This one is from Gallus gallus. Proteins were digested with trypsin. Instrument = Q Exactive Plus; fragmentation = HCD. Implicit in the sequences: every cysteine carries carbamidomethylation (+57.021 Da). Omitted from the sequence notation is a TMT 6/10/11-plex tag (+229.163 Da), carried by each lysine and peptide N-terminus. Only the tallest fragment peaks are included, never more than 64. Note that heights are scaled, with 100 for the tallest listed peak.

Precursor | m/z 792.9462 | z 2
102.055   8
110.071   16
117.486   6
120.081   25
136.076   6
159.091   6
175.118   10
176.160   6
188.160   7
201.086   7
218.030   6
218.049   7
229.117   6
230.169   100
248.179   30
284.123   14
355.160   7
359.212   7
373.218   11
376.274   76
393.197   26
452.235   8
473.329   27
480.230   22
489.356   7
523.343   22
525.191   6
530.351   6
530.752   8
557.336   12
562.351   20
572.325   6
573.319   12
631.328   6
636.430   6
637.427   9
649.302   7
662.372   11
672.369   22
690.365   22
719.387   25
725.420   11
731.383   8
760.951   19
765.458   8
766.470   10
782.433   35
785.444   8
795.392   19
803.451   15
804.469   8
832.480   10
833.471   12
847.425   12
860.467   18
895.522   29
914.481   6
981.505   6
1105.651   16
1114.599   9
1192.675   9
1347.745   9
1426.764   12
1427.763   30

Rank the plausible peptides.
{"M[Dioxidation]SPILGYWK": "high, 90%"}

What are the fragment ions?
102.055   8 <unknown>
110.071   16 <unknown>
117.486   6 <unknown>
120.081   25 <unknown>
136.076   6 <Y immonium>
159.091   6 <W immonium>
175.118   10 <unknown>
176.160   6 <unknown>
188.160   7 <unknown>
201.086   7 <unknown>
218.030   6 <unknown>
218.049   7 <unknown>
229.117   6 <unknown>
230.169   100 <tag ion>
248.179   30 <unknown>
284.123   14 <unknown>
355.160   7 <unknown>
359.212   7 <unknown>
373.218   11 <unknown>
376.274   76 <y1>
393.197   26 <b1>
452.235   8 <a2>
473.329   27 <unknown>
480.230   22 <b2>
489.356   7 <unknown>
523.343   22 <unknown>
525.191   6 <unknown>
530.351   6 <unknown>
530.752   8 <unknown>
557.336   12 <unknown>
562.351   20 <y2>
572.325   6 <unknown>
573.319   12 <unknown>
631.328   6 <unknown>
636.430   6 <unknown>
637.427   9 <unknown>
649.302   7 <unknown>
662.372   11 <a4>
672.369   22 <unknown>
690.365   22 <b4>
719.387   25 <unknown>
725.420   11 <y3>
731.383   8 <unknown>
760.951   19 <unknown>
765.458   8 <unknown>
766.470   10 <unknown>
782.433   35 <y4>
785.444   8 <b5-H2O>
795.392   19 <unknown>
803.451   15 <b5>
804.469   8 <unknown>
832.480   10 <a6>
833.471   12 <unknown>
847.425   12 <unknown>
860.467   18 <b6>
895.522   29 <y5>
914.481   6 <unknown>
981.505   6 <unknown>
1105.651   16 <y7>
1114.599   9 <unknown>
1192.675   9 <y8>
1347.745   9 <unknown>
1426.764   12 <unknown>
1427.763   30 <unknown>

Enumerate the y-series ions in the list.
y1, y2, y3, y4, y5, y7 and y8.